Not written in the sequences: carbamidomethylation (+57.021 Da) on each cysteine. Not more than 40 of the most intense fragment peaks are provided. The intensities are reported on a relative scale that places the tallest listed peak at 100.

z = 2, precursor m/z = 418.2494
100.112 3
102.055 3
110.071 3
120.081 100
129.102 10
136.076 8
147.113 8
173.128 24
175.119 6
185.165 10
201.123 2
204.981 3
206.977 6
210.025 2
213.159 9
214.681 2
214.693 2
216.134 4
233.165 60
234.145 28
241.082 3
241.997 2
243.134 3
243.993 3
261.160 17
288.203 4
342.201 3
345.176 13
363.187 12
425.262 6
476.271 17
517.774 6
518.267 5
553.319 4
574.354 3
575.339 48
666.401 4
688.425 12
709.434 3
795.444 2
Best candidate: FLVLESK
Reliability: secure, 99%
PTMs: none | Calculated mass: 834.4851 Da | Matched intensity: 77% | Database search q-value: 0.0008 | Precursor neutral mass: 834.484 Da
Peak labels:
y(1)	147.113
y(2)	234.145
y(3)	363.187
y(4)	476.271
y(5)	575.339
y(6)	688.425
b(2)	261.160
y(1)-H2O	129.102
y(2)-H2O	216.134
y(3)-H2O	345.176
a(2)	233.165
int LV-CO	185.165
int LV	213.159
int LE	243.134
int VLE	342.201
imm(E)	102.055
imm(F)	120.081
Further peaks fit a co-eluting peptide: SIQEELQHLR/3 at m/z 418.23, with y(1) 175.119, b(2) 201.123, y(2) 288.203, y(3) 425.262, y(4) 553.319, y(5) 666.401, y(6) 795.444

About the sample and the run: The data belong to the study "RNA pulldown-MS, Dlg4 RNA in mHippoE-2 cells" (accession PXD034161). The sample under study is from Mus musculus. The sample: strain: mHippoE-2; material: hippocampal cell line lysate; extract: RNA pulldown, streptavidin-agarose, biotin elution. The sample was digested using trypsin. Data acquired on Q Exactive HF.